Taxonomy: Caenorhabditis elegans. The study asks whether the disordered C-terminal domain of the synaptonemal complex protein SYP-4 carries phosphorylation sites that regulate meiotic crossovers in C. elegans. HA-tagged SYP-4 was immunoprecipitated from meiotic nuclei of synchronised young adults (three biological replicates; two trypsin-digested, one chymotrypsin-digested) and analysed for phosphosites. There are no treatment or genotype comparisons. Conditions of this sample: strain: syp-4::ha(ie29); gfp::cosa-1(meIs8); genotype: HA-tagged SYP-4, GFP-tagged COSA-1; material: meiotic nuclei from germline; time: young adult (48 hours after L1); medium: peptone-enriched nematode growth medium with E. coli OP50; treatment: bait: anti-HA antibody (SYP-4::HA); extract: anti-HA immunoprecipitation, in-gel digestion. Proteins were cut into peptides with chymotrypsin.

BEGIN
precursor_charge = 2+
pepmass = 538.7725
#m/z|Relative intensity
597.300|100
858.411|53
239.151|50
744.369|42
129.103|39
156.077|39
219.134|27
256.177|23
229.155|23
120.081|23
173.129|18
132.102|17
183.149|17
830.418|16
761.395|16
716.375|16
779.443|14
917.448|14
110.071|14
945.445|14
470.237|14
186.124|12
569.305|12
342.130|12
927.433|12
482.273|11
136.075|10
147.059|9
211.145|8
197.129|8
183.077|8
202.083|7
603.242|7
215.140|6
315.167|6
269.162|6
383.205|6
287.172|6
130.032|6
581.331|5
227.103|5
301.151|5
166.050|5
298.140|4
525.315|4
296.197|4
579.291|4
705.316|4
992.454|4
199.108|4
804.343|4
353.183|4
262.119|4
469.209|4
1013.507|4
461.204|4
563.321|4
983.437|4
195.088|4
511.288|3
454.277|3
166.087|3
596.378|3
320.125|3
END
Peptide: VRPEDFNSL, 99%
Mods: none; Calculated monoisotopic mass: 1075.5298 Da; Matched intensity: 59%
Annotation: 120.081 (immonium F), 132.102 (y1), 199.108 (int. PE-CO), 202.083 (int. NS), 219.134 (y2), 227.103 (int. PE), 239.151 (b2-NH3), 256.177 (b2), 262.119 (int. FN), 315.167 (y3-H2O), 342.130 (int. PED), 383.205 (int. RPE), 454.277 (a4), 482.273 (b4), 569.305 (a5), 579.291 (b5-H2O), 597.300 (b5), 603.242 (int. PEDFN), 716.375 (a6), 744.369 (b6), 804.343 (y7-NH3), 830.418 (a7), 858.411 (b7), 917.448 (a8), 927.433 (b8-H2O), 945.445 (b8)